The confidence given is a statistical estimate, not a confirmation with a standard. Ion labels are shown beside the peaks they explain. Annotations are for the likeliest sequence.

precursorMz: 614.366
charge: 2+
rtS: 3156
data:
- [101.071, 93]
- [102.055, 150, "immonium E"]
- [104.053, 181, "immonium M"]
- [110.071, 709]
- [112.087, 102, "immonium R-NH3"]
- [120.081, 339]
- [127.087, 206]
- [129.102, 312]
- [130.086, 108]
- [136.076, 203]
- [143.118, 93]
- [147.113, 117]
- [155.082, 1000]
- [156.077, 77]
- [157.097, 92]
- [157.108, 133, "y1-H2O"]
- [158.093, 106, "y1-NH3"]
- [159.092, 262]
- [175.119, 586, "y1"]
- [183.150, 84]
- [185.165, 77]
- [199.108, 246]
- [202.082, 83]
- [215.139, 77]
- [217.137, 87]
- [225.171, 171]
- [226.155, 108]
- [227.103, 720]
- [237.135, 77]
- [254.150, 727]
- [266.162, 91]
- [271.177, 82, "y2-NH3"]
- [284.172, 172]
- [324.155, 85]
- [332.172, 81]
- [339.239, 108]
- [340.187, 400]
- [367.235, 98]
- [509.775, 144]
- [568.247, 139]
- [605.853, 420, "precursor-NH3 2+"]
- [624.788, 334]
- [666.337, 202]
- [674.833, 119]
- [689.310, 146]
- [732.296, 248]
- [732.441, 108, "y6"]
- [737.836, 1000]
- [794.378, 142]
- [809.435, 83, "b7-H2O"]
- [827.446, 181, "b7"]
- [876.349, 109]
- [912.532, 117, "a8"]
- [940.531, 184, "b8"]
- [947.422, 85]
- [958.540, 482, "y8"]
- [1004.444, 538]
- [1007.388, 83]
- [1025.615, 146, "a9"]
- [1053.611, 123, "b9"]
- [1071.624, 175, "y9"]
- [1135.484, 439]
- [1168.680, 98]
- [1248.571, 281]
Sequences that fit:
1. RLPELMSLLR, 0.99
Elemental formula: C54H98N16O14S
Matched intensity: 23%
Bond coverage: 6 of 9
Observed mass: 1226.717 Da

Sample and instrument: Digestion of the proteins employed trypsin. The experiment used HCD for fragmentation.